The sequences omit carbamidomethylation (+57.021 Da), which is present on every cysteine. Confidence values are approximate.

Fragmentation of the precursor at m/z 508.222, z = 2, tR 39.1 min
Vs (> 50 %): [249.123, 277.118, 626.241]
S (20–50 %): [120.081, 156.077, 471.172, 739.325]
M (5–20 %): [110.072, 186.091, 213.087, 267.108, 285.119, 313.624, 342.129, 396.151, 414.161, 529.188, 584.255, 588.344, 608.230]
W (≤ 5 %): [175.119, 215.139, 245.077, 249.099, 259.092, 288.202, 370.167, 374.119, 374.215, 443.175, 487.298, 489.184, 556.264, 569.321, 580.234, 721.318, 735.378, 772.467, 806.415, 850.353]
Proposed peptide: FEIPDEEH (prob. 0.99)
Molecular formula: C45H62N10O17; Calculated mass: 1014.4294 Da; Share of listed intensity explained: 89%; Backbone bonds with an ion: 6 of 7; Source protein: Inositol polyphosphate 5-phosphatase OCRL (OCRL, Q01968); Protein positions: 96-103; Organism: Homo sapiens; Observed mass: 1014.429 Da
Fragment matches: 110.072 -> H immonium | 120.081 -> F immonium | 156.077 -> y1 | 213.087 -> int(PD) | 245.077 -> int(DE) | 249.123 -> a2 | 259.092 -> int(EE) | 267.108 -> y2-H2O | 277.118 -> b2 | 285.119 -> y2 | 313.624 -> y5++ | 342.129 -> int(PDE) | 370.167 -> y6++ | 374.119 -> int(DEE) | 396.151 -> y3-H2O | 414.161 -> y3 | 471.172 -> int(PDEE) | 529.188 -> y4 | 608.230 -> y5-H2O | 626.241 -> y5 | 721.318 -> y6-H2O | 739.325 -> y6 | 850.353 -> y7-H2O

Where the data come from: The sample was prepared from Homo sapiens. Fragmentation: HCD.